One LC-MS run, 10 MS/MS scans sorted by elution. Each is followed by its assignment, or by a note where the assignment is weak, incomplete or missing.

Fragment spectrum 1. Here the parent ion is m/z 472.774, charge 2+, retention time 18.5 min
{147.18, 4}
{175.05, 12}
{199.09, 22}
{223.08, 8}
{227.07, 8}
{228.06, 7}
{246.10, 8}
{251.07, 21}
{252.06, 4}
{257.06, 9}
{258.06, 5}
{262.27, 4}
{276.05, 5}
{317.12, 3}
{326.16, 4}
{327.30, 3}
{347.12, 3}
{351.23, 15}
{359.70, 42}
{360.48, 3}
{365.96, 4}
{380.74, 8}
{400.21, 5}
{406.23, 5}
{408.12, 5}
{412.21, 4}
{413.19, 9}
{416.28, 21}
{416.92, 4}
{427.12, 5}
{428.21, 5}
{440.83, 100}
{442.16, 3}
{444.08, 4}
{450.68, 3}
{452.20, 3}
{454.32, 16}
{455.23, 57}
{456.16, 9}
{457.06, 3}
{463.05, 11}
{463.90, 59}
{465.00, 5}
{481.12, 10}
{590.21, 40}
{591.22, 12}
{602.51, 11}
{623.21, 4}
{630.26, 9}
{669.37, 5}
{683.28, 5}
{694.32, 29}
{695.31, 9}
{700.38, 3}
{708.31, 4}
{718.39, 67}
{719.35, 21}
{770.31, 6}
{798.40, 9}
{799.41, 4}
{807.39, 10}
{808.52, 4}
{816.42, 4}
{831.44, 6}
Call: LLKDAQEK - 70%
Labelled peaks: 147.18 -> y1, 276.05 -> y2, 590.21 -> y5, 718.39 -> y6, 359.70 -> y6++, 831.44 -> y7, 416.28 -> y7++, 227.07 -> b2, 669.37 -> b6, 798.40 -> b7, 700.38 -> y6-H2O, 452.20 -> b4-H2O, 199.09 -> a2, 463.90 -> precursor-H2O++, 591.22 -> y5 13C, 719.35 -> y6 13C, 799.41 -> b7 13C

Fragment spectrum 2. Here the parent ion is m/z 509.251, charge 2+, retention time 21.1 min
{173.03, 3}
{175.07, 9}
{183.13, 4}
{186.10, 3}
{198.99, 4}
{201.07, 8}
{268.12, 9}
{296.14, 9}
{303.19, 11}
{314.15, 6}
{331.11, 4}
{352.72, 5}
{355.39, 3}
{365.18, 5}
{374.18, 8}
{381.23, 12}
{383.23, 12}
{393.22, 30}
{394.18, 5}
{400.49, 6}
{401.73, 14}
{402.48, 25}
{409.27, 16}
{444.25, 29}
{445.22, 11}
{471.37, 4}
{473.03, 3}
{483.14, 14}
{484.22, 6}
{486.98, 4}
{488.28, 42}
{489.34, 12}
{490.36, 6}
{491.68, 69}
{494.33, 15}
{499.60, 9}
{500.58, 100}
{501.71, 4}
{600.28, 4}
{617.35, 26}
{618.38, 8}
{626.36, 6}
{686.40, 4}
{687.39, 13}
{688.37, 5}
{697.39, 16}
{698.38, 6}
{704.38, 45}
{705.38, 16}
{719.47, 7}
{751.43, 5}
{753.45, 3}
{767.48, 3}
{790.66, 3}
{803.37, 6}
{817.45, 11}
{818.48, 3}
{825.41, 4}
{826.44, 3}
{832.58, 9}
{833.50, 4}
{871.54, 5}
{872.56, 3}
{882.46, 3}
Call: EALSENAQR - 99%
Labelled peaks: 175.07 -> y1, 303.19 -> y2, 374.18 -> y3, 488.28 -> y4, 617.35 -> y5, 704.38 -> y6, 352.72 -> y6++, 817.45 -> y7, 409.27 -> y7++, 201.07 -> b2, 314.15 -> b3, 600.28 -> y5-NH3, 686.40 -> y6-H2O, 871.54 -> y8-NH3, 183.13 -> b2-H2O, 296.14 -> b3-H2O, 383.23 -> b4-H2O, 626.36 -> b6-H2O, 697.39 -> b7-H2O, 825.41 -> b8-H2O, 173.03 -> a2, 687.39 -> a7 or y6-NH3, 500.58 -> precursor-H2O++, 489.34 -> y4 13C, 618.38 -> y5 13C, 705.38 -> y6 13C, 818.48 -> y7 13C, 872.56 -> y8-NH3 13C

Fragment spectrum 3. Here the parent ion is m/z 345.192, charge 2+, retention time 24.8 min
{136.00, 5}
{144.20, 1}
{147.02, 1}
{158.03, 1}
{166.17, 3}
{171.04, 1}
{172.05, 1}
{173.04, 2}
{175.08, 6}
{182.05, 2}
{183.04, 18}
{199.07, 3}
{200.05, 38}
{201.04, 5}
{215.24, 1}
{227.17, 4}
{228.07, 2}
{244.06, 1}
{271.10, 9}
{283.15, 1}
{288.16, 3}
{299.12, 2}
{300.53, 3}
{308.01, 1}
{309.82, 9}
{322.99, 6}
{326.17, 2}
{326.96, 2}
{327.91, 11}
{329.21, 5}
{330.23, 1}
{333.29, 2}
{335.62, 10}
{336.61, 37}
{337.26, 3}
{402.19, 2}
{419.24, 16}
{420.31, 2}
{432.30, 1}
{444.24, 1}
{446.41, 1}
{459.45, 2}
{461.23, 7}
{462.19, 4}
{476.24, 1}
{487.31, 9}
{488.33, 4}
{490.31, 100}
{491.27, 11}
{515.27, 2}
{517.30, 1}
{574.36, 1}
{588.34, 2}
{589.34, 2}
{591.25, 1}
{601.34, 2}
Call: AGAMALR - 25%
Labelled peaks: 175.08 -> y1, 288.16 -> y2, 490.31 -> y4, 309.82 -> y6++, 200.05 -> b3, 271.10 -> y2-NH3, 183.04 -> b3-NH3, 487.31 -> a6, 336.61 -> precursor-H2O++, 491.27 -> y4 13C

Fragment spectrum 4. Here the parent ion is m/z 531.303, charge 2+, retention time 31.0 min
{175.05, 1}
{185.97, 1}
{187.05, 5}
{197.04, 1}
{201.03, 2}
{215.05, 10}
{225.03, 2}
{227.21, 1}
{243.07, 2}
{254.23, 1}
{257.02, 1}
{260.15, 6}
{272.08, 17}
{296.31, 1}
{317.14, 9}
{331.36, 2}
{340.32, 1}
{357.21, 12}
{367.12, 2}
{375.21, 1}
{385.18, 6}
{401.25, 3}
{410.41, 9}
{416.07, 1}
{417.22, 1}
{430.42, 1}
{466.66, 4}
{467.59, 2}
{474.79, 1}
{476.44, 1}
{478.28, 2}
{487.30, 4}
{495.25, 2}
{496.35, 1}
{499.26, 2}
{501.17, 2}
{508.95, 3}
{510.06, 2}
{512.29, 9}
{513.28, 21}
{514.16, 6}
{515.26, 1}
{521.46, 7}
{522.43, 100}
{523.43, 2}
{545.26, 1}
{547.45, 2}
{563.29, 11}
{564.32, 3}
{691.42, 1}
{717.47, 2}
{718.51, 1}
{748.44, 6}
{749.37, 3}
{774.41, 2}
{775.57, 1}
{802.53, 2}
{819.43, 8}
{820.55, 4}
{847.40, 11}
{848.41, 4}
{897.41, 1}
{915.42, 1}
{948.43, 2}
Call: ELAGKPATFK - 95%
Labelled peaks: 563.29 -> y5, 748.44 -> y7, 819.43 -> y8, 410.41 -> y8++, 802.53 -> y8-NH3, 401.25 -> y8-H2O++, 215.05 -> a2, 522.43 -> precursor-H2O++, 564.32 -> y5 13C, 749.37 -> y7 13C, 820.55 -> y8 13C

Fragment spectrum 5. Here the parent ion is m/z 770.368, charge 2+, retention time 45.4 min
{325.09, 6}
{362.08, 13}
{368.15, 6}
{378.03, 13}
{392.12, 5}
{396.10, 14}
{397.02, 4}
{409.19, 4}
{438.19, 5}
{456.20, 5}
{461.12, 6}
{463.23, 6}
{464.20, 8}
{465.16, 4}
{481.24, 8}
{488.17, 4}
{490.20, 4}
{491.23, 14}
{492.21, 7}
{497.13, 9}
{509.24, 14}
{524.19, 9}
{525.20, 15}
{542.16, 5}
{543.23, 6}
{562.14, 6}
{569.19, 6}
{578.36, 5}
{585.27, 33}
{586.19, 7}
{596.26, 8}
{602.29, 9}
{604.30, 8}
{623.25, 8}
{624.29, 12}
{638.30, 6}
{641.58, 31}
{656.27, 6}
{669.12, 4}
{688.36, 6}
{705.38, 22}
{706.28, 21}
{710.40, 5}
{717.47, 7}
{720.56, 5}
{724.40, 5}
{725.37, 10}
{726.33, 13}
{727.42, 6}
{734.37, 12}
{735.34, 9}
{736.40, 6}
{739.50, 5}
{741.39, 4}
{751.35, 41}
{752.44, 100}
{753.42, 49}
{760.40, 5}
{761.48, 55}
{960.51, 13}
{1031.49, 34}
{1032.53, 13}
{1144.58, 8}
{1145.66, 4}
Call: EEHIANEIEQAEK - 98%
Labelled peaks: 604.30 -> y5, 717.47 -> y6, 960.51 -> y8, 1031.49 -> y9, 1144.58 -> y10, 641.58 -> y11++, 396.10 -> b3, 509.24 -> b4, 378.03 -> b3-H2O, 491.23 -> b4-H2O, 562.14 -> b5-H2O, 368.15 -> a3, 481.24 -> a4, 761.48 -> precursor-H2O++, 397.02 -> b3 13C, 1032.53 -> y9 13C, 1145.66 -> y10 13C

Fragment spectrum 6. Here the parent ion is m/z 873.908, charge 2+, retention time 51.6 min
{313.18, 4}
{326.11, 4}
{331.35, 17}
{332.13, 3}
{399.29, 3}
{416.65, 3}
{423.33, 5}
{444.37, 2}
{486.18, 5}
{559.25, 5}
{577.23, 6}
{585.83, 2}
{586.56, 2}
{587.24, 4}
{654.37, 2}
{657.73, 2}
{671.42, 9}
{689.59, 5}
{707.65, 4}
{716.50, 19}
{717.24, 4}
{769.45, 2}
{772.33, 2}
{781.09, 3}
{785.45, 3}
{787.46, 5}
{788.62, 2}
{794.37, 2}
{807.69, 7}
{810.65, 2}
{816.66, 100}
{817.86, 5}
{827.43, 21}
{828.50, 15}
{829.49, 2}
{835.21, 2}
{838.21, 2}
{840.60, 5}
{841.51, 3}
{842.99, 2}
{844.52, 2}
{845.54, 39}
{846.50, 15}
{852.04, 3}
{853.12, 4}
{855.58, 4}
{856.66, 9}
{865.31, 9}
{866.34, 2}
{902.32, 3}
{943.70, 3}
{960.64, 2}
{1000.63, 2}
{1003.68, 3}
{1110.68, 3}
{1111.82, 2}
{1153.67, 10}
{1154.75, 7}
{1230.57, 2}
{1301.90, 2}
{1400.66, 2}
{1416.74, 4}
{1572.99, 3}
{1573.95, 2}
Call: DAETC[Carbamidomethyl]PIDTNLADRR - 99%
Labelled peaks: 331.35 -> y2, 845.54 -> y7, 423.33 -> y7++, 960.64 -> y8, 585.83 -> y10++, 716.50 -> y12++, 781.09 -> y13++, 816.66 -> y14++, 577.23 -> b5, 787.46 -> b7, 902.32 -> b8, 1230.57 -> b11, 1416.74 -> b13, 827.43 -> y7-H2O, 1153.67 -> y10-NH3, 399.29 -> b4-H2O, 559.25 -> b5-H2O, 769.45 -> b7-H2O, 865.31 -> precursor-H2O++, 788.62 -> b7 13C, 846.50 -> y7 13C, 1154.75 -> y10-NH3 13C

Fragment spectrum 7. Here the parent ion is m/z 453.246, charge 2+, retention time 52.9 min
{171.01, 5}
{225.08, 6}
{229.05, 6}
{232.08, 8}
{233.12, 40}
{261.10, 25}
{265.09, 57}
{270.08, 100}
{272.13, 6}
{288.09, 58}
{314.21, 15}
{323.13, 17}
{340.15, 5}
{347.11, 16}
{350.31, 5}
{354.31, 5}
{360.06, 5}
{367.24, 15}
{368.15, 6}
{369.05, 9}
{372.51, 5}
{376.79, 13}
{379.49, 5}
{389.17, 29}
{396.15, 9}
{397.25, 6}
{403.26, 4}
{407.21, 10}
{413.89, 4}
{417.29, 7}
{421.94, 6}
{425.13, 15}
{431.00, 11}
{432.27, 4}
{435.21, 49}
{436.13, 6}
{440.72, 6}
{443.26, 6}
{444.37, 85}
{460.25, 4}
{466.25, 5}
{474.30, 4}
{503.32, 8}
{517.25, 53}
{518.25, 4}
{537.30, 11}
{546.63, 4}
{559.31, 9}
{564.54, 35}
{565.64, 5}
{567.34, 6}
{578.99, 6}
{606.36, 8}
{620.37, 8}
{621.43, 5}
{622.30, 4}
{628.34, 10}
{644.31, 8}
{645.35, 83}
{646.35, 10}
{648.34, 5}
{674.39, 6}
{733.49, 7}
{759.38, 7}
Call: not identified

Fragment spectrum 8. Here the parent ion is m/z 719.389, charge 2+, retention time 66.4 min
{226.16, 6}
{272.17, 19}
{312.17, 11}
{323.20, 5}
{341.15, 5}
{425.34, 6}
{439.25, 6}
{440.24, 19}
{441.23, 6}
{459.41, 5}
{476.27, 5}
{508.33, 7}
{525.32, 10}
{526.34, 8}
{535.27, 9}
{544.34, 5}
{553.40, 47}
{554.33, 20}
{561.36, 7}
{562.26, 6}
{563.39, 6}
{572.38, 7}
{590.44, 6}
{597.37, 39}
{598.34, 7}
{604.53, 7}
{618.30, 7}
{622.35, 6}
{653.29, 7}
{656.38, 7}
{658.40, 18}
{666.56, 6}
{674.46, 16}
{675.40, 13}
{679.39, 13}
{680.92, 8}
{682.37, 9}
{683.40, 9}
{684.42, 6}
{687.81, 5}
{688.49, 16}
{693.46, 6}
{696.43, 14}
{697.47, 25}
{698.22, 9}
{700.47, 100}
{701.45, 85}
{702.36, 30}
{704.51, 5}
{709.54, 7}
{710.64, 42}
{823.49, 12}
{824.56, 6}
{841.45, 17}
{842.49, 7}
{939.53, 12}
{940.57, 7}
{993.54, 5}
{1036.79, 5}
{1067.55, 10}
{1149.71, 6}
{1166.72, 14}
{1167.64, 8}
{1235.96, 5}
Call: VASIQGGEVPLDPR - 90%
Labelled peaks: 272.17 -> y2, 597.37 -> y5, 696.43 -> y6, 939.53 -> y9, 1067.55 -> y10, 841.45 -> b9, 1166.72 -> b12, 679.39 -> y6-NH3, 525.32 -> y10-H2O++, 823.49 -> b9-H2O, 1149.71 -> b12-NH3, 710.64 -> precursor-H2O++, 598.34 -> y5 13C, 842.49 -> b9 13C, 940.57 -> y9 13C, 1167.64 -> b12 13C

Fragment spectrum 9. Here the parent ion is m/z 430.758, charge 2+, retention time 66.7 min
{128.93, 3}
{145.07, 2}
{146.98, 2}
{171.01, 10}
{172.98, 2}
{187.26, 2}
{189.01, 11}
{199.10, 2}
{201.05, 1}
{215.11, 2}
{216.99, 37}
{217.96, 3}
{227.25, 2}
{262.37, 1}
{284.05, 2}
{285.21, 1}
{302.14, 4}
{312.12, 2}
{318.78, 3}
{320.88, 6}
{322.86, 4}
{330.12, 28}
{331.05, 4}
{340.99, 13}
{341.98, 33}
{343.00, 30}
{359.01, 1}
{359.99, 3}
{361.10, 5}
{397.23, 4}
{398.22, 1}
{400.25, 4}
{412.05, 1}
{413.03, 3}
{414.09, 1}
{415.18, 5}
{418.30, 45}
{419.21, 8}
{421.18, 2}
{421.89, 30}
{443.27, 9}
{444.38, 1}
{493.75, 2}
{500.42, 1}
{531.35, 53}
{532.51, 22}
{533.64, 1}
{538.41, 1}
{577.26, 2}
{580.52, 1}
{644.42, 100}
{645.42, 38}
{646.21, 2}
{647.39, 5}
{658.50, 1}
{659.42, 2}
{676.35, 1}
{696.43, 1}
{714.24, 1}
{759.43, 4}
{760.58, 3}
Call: SELSLAIK - 70% / SELLSAIK - 10%
Labelled peaks for the leading candidate: 531.35 -> y5, 644.42 -> y6, 322.86 -> y6++, 216.99 -> b2, 330.12 -> b3, 312.12 -> b3-H2O, 189.01 -> a2, 302.14 -> a3, 421.89 -> precursor-H2O++, 532.51 -> y5 13C, 645.42 -> y6 13C

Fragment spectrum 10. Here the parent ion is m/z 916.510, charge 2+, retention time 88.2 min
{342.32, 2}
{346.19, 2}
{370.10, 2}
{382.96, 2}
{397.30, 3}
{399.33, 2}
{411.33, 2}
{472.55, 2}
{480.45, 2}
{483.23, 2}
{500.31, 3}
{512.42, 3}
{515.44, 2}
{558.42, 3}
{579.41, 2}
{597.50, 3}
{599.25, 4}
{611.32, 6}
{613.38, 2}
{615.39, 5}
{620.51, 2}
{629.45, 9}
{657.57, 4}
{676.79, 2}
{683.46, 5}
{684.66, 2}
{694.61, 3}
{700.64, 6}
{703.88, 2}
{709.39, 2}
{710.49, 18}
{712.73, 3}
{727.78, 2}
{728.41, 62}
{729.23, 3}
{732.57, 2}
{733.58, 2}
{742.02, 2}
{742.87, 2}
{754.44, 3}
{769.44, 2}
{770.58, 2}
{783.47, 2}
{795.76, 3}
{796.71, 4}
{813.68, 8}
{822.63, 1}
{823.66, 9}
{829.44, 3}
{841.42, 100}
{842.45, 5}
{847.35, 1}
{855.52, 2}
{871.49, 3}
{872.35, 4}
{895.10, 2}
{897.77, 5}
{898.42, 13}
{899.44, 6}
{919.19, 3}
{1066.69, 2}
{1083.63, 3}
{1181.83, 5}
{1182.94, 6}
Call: no reliable match

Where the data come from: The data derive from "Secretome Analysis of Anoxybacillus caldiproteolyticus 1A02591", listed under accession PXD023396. Sample: Thermaerobacillus caldiproteolyticus. Recorded for this sample: strain: 1A02591; material: culture supernatant (secretome); medium: casein medium (0.3% casein, 0.2% yeast extract, artificial seawater, pH 7.5); time: 12 h growth at 55°C; extract: TCA/acetone precipitated proteins, trypsin digest; genome: JAEILW000000000. The protein sample was treated with trypsin for digestion. Fragment spectra were generated by CID and measured on LTQ Orbitrap Elite. Fragment masses are of low resolution, good to about 0.5 m/z.